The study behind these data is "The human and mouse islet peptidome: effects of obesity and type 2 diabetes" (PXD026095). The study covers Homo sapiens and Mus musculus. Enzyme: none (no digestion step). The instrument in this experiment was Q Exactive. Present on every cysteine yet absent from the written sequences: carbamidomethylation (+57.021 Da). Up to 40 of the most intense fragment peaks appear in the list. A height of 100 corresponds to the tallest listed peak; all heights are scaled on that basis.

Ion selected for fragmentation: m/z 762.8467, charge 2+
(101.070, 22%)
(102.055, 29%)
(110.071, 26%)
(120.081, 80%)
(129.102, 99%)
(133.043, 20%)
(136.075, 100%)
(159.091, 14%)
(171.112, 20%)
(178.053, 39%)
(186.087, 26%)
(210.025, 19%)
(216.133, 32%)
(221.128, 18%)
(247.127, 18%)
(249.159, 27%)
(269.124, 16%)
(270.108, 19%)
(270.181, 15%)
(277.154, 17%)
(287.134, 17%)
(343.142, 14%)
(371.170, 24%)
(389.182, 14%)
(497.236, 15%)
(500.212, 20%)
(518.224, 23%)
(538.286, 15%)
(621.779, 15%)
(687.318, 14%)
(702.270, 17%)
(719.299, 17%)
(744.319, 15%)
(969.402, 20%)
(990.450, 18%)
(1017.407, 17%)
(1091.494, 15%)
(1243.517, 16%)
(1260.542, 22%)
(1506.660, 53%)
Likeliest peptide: QGTFTSDYSKYLD (prob. 0.99)
Formula: C68H97N15O25; Calculated mass: 1523.6780 Da; Precursor error: +0.6 ppm; Matched intensity: 50%; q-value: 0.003
Labelled peaks:
ion	m/z
a1	101.07
immonium F	120.08
immonium Y	136.08
b2	186.09
internal-SK	216.13
y2	247.13
internal-YL-CO	249.16
b3-H2O	269.12
b3-NH3	270.11
internal-YL	277.15
b3	287.13
b5-NH3	518.22
y4	538.29
b12-H2O++	687.32
b7-H2O	719.30
b9-H2O	969.40
y8	990.45
y9	1091.49
b11-H2O	1260.54